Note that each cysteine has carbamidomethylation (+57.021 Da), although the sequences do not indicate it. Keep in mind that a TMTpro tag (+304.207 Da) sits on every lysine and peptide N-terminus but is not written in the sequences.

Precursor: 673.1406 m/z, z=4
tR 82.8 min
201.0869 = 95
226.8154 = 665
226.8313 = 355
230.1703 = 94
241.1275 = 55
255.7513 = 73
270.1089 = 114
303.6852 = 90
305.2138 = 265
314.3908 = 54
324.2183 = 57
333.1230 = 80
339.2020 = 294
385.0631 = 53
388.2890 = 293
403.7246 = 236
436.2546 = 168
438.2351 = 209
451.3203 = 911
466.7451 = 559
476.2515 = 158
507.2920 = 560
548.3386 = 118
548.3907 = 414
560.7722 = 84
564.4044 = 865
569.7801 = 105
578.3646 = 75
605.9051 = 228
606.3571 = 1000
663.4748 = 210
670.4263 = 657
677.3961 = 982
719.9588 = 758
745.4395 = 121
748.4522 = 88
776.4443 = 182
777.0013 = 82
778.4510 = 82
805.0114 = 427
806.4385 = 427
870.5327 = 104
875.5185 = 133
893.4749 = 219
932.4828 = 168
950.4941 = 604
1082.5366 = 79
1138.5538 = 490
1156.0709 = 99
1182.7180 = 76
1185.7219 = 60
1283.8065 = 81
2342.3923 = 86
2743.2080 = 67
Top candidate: MAVAESGMGIVEDKVIK
Posterior probability: 0.99
Mods: only the fixed ones; Precursor error: -1.6 ppm; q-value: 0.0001; Order taken from the database: none
Identified fragments: 451.3203 (y(1)); 564.4044 (y(2)); 663.4748 (y(3)); 548.3907 (y(4)^2); 605.9051 (y(5)^2); 670.4263 (y(6)^2); 719.9588 (y(7)^2); 805.0114 (y(9)^2); 870.5327 (y(10)^2); 436.2546 (b(1)); 507.2920 (b(2)); 606.3571 (b(3)); 677.3961 (b(4)); 806.4385 (b(5)); 893.4749 (b(6)); 950.4941 (b(7)); 1138.5538 (b(9)); 932.4828 (b(7)-H2O); 578.3646 (a(3)); 201.0869 (int AE); 333.1230 (int SGMG); 548.3386 (int DK); 776.4443 (int VEDK); 305.2138 (tag ion)

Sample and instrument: The enzyme used for digestion was trypsin. Data were collected on Orbitrap Fusion Lumos.